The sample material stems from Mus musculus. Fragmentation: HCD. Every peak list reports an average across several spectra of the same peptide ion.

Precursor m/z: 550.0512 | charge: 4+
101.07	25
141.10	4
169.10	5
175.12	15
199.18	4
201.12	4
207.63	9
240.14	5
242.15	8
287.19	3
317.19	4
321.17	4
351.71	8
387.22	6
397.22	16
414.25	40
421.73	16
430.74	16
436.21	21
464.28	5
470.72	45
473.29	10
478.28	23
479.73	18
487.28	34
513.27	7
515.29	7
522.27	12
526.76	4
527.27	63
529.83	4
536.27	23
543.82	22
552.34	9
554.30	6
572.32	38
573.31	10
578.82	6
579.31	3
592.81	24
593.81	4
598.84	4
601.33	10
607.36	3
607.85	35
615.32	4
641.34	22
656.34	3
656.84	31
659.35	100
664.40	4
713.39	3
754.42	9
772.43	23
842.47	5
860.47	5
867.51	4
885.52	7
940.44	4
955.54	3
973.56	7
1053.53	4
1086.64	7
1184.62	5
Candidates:
  [+144.1021]-SK[+144.1021]S[+79.9663]EASLLQLLSGTPAAR: 0.55
  [+144.1021]-S[+79.9663]K[+144.1021]SEASLLQLLSGTPAAR: 0.45
From protein: Pleckstrin homology domain-containing family G member 5 (Plekhg5, Q66T02)
Matched peaks for the leading candidate: 175.12 y1 | 317.19 y3 | 414.25 y4 | 207.63 y4^2 | 515.29 y5 | 572.32 y6 | 659.35 y7 | 772.43 y8 | 885.52 y9 | 436.21 b5^2 | 479.73 b6^2 | 536.27 b7^2 | 1184.62 b8 | 592.81 b8^2 | 656.84 b9^2 | 713.39 b10^2 | 397.22 y4-17 | 554.30 y6-18 | 641.34 y7-18 | 321.17 y7-18^2 | 754.42 y8-18 | 867.51 y9-18 | 287.19 b3-98^2 | 351.71 b4-98^2 | 387.22 b5-98^2 | 860.47 b6-98 | 940.44 b6-18 | 430.74 b6-98^2 | 470.72 b6-18^2 | 973.56 b7-98 | 1053.53 b7-18 | 487.28 b7-98^2 | 527.27 b7-18^2 | 1086.64 b8-98 | 543.82 b8-98^2 | 607.85 b9-98^2 | 664.40 b10-98^2 | 141.10 int PA-28 | 169.10 int PA | 201.12 int SL | 240.14 int PAA | 242.15 int LQ | 101.07 imm(Q) | 573.31 y6+i